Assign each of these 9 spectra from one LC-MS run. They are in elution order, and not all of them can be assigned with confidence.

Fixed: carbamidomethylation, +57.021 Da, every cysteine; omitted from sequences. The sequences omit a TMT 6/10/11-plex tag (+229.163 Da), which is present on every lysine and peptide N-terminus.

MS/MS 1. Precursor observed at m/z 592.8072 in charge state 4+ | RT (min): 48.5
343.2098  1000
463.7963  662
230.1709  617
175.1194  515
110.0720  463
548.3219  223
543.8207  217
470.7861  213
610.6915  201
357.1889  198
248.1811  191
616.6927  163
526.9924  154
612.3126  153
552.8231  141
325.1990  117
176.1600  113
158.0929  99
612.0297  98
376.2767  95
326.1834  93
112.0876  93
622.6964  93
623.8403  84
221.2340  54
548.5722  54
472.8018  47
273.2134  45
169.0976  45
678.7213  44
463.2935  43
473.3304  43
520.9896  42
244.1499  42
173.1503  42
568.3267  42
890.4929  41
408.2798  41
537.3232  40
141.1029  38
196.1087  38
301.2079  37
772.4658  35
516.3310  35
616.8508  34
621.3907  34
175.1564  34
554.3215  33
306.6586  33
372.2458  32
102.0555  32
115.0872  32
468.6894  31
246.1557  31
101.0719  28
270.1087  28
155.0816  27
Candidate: none found
Measured neutral mass: 2367.200 Da

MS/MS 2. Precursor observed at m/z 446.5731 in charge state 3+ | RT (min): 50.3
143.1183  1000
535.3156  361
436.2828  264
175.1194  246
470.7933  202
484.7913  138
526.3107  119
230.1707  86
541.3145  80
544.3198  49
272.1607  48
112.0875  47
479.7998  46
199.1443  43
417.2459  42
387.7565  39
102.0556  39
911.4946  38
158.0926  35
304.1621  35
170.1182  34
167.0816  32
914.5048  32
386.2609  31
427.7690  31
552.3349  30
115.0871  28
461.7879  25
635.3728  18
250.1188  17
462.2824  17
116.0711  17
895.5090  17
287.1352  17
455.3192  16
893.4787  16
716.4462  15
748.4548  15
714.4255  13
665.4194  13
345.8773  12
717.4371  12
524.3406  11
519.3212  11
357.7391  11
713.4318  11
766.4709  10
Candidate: unassigned
Measured neutral mass: 1336.697 Da

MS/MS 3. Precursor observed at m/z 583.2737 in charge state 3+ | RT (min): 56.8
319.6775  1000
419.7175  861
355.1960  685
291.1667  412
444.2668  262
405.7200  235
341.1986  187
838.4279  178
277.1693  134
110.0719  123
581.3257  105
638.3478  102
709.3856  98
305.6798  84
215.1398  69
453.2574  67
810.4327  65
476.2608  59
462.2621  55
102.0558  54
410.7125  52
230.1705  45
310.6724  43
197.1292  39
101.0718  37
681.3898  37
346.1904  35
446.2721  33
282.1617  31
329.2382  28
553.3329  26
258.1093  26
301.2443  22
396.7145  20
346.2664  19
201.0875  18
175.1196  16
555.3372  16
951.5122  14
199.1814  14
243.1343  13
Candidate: no peptide assigned
Measured neutral mass: 1746.799 Da

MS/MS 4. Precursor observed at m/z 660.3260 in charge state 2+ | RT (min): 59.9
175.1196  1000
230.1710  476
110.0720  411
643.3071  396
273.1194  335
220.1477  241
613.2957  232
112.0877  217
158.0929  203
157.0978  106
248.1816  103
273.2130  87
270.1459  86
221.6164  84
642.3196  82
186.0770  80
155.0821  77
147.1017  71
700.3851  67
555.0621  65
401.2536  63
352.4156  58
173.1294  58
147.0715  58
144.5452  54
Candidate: unknown
Measured neutral mass: 1318.637 Da

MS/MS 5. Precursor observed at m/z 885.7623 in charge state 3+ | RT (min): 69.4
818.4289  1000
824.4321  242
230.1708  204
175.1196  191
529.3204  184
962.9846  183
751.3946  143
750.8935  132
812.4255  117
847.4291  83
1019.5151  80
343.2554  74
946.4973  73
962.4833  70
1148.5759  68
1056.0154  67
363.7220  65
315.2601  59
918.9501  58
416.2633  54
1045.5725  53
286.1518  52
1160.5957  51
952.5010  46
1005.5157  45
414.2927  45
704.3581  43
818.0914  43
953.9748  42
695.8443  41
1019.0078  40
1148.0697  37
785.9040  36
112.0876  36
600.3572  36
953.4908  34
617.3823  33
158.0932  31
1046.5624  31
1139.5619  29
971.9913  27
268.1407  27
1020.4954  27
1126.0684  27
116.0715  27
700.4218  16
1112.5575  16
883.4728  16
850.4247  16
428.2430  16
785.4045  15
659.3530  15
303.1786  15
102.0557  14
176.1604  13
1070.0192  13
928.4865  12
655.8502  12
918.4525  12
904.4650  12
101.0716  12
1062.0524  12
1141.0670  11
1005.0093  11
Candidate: not identified
Measured neutral mass: 2654.265 Da

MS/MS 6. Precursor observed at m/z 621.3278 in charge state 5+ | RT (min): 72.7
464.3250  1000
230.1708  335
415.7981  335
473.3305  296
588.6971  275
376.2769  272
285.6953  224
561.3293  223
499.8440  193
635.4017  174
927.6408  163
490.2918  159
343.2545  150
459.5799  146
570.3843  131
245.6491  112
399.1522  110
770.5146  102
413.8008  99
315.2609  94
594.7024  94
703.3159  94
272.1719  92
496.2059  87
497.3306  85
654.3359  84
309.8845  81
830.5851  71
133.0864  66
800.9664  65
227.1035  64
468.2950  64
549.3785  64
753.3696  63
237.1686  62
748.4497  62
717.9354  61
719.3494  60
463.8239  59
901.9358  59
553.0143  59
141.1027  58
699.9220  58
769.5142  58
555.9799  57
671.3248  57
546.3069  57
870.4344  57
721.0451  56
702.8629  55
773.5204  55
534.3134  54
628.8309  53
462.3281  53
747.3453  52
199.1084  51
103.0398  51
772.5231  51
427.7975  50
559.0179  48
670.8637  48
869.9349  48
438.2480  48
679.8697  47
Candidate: not identified
Measured neutral mass: 3101.603 Da

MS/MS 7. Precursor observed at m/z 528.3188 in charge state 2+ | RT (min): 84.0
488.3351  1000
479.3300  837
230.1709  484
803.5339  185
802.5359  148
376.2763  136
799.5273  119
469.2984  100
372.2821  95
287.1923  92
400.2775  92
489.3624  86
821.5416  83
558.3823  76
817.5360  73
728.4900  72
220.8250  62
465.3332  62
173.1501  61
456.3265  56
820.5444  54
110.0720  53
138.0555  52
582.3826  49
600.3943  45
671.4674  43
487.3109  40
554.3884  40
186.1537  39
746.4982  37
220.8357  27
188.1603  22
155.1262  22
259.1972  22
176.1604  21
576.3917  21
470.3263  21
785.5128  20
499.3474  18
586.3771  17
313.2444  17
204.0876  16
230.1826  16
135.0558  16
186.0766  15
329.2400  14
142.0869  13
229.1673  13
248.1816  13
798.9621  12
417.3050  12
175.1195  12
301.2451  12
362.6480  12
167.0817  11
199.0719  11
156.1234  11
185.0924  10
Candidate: no peptide assigned
Measured neutral mass: 1054.623 Da

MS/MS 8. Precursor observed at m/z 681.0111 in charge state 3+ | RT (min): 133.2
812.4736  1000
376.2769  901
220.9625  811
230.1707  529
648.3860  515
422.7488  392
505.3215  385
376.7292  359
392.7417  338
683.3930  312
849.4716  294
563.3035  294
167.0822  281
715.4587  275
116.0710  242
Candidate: unknown
Measured neutral mass: 2040.011 Da

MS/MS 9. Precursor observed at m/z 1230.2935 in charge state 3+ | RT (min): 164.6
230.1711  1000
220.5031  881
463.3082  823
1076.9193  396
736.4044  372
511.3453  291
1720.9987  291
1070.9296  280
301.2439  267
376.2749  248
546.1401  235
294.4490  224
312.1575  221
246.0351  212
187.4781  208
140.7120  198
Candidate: DFMLLS[Phospho]NEEICPQLYARISPTLTSHSK
Est. probability: 0.25
Alternative assignments: DFMLLSNEEICPQLY[Phospho]ARISPTLTSHSK (confidence 0.10); DFMLLSNEEICPQLYARIS[Phospho]PTLTSHSK (confidence 0.05); DFMLLSNEEICPQLYARISPTLT[Phospho]SHSK (confidence 0.05)
The site of the modification is ambiguous.
Measured neutral mass: 3687.859 Da
Fragment annotation under the best match:
230.1711 whole tag
376.2749 y1
463.3082 y2
736.4044 b4

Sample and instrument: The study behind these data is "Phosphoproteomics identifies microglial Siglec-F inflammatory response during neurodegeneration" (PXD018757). organism=Mus musculus. The enzyme used for digestion was trypsin. Fragmentation: HCD.